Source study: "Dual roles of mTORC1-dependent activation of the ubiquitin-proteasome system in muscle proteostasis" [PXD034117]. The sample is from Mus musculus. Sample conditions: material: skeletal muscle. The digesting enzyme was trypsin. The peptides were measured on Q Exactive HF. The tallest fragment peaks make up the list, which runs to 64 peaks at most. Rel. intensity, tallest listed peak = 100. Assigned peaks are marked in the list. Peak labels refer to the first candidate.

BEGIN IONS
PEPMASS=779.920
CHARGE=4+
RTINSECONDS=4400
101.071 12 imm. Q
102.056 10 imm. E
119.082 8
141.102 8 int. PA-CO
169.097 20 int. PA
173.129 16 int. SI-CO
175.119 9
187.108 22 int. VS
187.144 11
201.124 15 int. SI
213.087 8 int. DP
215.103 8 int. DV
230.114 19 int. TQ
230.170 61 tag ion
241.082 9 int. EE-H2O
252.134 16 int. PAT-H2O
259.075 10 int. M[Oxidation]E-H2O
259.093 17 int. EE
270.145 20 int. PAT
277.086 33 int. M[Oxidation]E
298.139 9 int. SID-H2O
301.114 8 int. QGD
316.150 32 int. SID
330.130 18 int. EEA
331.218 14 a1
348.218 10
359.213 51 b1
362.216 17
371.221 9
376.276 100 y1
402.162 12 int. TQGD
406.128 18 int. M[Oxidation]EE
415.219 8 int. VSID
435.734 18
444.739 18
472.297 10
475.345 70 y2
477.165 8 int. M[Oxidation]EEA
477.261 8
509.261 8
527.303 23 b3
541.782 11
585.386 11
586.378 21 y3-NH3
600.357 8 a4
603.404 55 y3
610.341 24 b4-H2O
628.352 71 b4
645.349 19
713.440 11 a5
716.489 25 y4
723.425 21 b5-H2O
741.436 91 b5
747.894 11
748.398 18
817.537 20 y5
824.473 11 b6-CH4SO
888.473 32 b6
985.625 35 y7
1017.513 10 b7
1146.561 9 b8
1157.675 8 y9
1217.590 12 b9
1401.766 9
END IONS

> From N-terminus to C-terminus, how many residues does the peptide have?
It has 25 residues.

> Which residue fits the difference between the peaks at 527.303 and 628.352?
The gap is 101.049, which matches threonine (T), residue mass 101.048.

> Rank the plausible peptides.
[TMT6plex]-EPATIM[Oxidation]EEAVSIDVTQGDPATLQVK[TMT6plex] (0.99)